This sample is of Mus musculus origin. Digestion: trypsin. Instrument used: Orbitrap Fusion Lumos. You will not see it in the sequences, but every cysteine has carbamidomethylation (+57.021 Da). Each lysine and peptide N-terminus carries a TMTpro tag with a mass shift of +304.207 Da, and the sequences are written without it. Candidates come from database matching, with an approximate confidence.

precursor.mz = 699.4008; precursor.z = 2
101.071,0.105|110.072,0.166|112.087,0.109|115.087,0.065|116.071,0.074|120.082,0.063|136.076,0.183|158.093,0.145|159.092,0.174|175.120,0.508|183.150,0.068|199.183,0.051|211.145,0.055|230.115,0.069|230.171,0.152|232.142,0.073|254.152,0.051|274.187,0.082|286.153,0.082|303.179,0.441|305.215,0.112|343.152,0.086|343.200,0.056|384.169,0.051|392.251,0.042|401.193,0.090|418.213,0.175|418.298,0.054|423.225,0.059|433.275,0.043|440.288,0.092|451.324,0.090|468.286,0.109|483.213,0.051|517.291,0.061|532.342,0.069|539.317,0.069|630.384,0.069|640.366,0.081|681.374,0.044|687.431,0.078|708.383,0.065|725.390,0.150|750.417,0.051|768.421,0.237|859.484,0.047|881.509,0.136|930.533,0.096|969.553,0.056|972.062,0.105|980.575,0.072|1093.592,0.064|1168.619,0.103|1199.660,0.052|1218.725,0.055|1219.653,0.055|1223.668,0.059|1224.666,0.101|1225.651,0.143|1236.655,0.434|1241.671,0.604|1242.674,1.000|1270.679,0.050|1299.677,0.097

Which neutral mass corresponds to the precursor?
Neutral mass: 1396.787 Da; formula: (m/z − 1.00728) × 2.

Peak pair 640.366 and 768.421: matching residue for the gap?
The step is 128.055; glutamine (Q) has residue mass 128.059 and matches it.

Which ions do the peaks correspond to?
m/z 175.12: y1
m/z 232.14: y2
m/z 517.29: y4
m/z 630.38: y5
m/z 859.48: y7
m/z 930.53: y8
m/z 468.29: b1
m/z 539.32: b2
m/z 640.37: b3
m/z 768.42: b4
m/z 881.51: b5
m/z 980.58: b6
m/z 1223.67: b8
m/z 158.09: y1-17
m/z 401.19: y3-17
m/z 750.42: b4-18
m/z 440.29: a1
m/z 343.20: internal-TQL
m/z 101.07: imm. Q
m/z 112.09: imm. R-17
m/z 136.08: imm. Y
m/z 159.09: imm. W
m/z 305.22: cleaved tag

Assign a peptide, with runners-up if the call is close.
* YATQLVWGR (99%)